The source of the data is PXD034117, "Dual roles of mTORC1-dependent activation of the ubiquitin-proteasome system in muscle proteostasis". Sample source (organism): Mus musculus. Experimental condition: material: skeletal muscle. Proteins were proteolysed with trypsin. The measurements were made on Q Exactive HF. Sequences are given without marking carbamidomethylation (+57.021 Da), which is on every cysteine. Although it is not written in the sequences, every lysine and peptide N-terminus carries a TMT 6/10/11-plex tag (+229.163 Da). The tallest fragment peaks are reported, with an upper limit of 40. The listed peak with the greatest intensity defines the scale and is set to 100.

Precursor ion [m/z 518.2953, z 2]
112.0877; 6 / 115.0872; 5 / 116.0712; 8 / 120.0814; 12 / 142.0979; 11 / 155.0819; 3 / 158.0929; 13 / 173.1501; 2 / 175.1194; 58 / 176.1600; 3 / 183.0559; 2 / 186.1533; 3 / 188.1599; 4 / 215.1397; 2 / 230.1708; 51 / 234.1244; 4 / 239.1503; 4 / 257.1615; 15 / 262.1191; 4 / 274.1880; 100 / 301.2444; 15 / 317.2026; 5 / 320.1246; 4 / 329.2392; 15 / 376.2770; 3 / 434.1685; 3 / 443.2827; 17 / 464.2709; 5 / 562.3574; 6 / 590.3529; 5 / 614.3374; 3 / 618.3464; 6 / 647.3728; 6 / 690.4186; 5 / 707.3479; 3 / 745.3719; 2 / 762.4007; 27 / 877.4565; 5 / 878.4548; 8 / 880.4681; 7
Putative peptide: VNFGDVR (high, 99%)
Modified residues: only the fixed ones
Molecular formula: C43[13C]4H75N12[15N]O13
Matched intensity: 80%
Bonds covered: 6 of 6
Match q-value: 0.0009
Protein: Myopalladin (Mypn, Q5DTJ9)
Location: 887-893
Order not fixed by the main ion series: none
Ions assigned: 274.1880 y2; 175.1194 y1; 230.1708 intact tag; 762.4007 b5; 443.2827 b2; 301.2444 a1; 329.2392 b1; 257.1615 y2-NH3; 158.0929 y1-NH3; 120.0814 F immonium; 112.0877 R-NH3 immonium; 562.3574 a3; 647.3728 b4; 590.3529 b3; 234.1244 NF-CO internal; 262.1191 NF internal; 320.1246 FGD internal; 707.3479 y6; 434.1685 NFGD internal; 745.3719 b5-NH3